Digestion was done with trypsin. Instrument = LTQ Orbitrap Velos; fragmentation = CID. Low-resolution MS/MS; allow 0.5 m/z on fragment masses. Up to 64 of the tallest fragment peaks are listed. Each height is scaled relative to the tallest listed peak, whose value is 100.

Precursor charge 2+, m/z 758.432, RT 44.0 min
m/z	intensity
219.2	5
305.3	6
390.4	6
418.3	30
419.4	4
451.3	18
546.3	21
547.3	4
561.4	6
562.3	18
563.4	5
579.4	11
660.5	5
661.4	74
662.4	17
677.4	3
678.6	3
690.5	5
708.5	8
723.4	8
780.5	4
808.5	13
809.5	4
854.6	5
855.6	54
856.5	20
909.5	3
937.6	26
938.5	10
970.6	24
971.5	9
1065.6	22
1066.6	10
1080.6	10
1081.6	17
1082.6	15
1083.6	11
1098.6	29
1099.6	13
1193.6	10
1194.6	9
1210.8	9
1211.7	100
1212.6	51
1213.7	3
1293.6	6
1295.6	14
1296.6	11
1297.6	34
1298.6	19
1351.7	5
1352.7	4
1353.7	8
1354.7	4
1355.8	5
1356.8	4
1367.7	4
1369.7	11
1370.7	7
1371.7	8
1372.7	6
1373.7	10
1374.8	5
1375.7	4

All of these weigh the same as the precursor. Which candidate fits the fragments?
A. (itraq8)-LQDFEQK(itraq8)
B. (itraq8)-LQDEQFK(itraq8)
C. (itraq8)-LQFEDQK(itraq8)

Candidate A, (itraq8)-LQDFEQK(itraq8). b and y ions matched to peaks: 12 for A, 8 for B and 8 for C.

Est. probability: 99%
Fragment ions:
- a1, 390.4
- b1, 418.3
- b1 M+1, 419.4
- y1, 451.3
- b2, 546.3
- b2 M+1, 547.3
- y2-H2O, 561.4
- y2-NH3, 562.3
- y2-NH3 M+1, 563.4
- y2, 579.4
- b3, 661.4
- b3 M+1, 662.4
- y3-H2O, 690.5
- y3, 708.5
- a4, 780.5
- b4, 808.5
- b4 M+1, 809.5
- y4, 855.6
- y4 M+1, 856.5
- a5, 909.5
- b5, 937.6
- b5 M+1, 938.5
- y5, 970.6
- y5 M+1, 971.5
- b6, 1065.6
- b6 M+1, 1066.6
- y6-H2O, 1080.6
- y6-NH3, 1081.6
- y6, 1098.6
- y6 M+1, 1099.6